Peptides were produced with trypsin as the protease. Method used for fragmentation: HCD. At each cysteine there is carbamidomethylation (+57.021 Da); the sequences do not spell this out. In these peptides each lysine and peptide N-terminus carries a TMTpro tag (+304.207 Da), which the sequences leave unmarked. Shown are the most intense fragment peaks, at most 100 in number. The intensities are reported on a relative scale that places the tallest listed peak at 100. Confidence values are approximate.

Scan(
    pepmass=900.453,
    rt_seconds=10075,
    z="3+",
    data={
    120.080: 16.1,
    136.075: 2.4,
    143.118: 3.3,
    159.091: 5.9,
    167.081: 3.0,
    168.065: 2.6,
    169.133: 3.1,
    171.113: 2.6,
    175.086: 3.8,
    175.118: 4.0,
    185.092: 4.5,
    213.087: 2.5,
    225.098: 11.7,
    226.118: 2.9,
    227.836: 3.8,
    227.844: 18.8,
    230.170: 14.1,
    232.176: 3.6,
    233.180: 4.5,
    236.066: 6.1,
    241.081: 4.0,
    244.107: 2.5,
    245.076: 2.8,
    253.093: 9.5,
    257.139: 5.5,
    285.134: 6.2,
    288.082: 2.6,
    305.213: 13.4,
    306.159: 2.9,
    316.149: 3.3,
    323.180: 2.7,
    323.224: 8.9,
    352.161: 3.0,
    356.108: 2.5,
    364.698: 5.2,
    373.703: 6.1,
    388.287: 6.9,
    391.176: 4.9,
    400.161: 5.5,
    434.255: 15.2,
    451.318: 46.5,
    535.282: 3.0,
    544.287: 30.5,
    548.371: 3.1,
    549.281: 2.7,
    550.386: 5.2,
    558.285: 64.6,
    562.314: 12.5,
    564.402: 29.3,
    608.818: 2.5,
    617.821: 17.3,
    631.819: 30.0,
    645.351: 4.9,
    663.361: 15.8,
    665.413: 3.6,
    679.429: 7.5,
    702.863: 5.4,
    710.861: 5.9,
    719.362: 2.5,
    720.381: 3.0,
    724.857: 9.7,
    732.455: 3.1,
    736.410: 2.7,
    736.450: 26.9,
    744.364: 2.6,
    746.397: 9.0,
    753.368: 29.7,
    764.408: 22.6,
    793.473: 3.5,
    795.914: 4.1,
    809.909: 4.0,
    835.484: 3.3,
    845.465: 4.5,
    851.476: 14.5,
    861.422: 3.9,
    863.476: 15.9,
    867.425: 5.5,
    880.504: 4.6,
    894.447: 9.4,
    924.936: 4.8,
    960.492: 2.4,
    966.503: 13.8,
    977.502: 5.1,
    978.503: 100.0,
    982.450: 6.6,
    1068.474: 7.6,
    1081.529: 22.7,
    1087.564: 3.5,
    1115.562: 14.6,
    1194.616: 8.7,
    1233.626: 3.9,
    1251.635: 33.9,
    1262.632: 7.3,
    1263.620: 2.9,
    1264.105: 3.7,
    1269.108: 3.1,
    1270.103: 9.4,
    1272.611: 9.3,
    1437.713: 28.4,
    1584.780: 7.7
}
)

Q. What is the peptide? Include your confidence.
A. EQTTVDHFWGLDDDGDLK (very high)

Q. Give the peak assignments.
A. y1 at 451.318; y2 at 564.402; y3 at 679.429; y4 at 736.450; y5 at 851.476; y6 at 966.503; y7 at 1081.529; y8 at 1194.616; y9 at 1251.635; y10 at 1437.713; y10^2 at 719.362; y11 at 1584.780; y12^2 at 861.422; b1 at 434.255; b2 at 562.314; b3 at 663.361; b4 at 764.408; b5 at 863.476; b6 at 978.503; b7 at 1115.562; b7^2 at 558.285; b8 at 1262.632; b8^2 at 631.819; b9^2 at 724.857; b10^2 at 753.368; b11^2 at 809.909; b12^2 at 867.425; b13^2 at 924.936; b14^2 at 982.450; b16^2 at 1068.474; y9-H2O at 1233.626; b3-H2O at 645.351; b4-H2O at 746.397; b5-H2O at 845.465; b6-H2O at 960.492; b7-H2O^2 at 549.281; b10-H2O^2 at 744.364; a4 at 736.410; a5 at 835.484; a7 at 1087.564; prec-H2O^3 at 894.447; GL-CO internal at 143.118; GL internal at 171.113; DH-CO internal at 225.098; WG internal at 244.107; DH internal at 253.093; HF-CO internal at 257.139; HF internal at 285.134; DDG internal at 288.082; TVD internal at 316.149; VDH internal at 352.161; FWG internal at 391.176; DHF internal at 400.161; imm(F) at 120.080; imm(W) at 159.091; cleaved tag at 305.213

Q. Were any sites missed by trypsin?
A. None present.